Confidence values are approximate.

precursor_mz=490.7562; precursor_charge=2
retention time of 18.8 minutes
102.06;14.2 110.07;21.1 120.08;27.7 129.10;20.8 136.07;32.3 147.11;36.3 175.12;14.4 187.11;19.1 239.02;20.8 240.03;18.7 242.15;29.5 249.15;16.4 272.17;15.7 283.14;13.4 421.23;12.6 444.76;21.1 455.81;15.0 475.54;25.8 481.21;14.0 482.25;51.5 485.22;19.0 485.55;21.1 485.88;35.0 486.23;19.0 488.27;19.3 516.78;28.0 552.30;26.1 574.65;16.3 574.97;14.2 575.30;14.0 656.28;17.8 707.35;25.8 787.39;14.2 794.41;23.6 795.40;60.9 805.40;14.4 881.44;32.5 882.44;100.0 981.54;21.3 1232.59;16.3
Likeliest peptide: VSNEIQYK [0.90]
Modifications: none; Calculated mass: 979.4975 Da; Explained intensity: 18%; Protein match: Protein SIEVE ELEMENT OCCLUSION B (E6C27_scaffold501G001880, A0A5A7V141); Position in protein: 102-109; Protein's organism: Cucumis melo; Measured neutral mass: 979.498 Da; Order taken from the database: N3-Y7
Fragment ions: 129.10 = y1-H2O+; 136.07 = immonium Y; 147.11 = y1+; 187.11 = b2+; 283.14 = b3-H2O+; 794.41 = y6+; 881.44 = y7+

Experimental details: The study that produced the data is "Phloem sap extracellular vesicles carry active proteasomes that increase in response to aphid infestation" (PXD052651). The sample under study is from Cucumis melo var. momordica. Sample conditions: material: phloem sap extracellular vesicles. Digestion protease: trypsin. Analysis was carried out on TripleTOF 5600.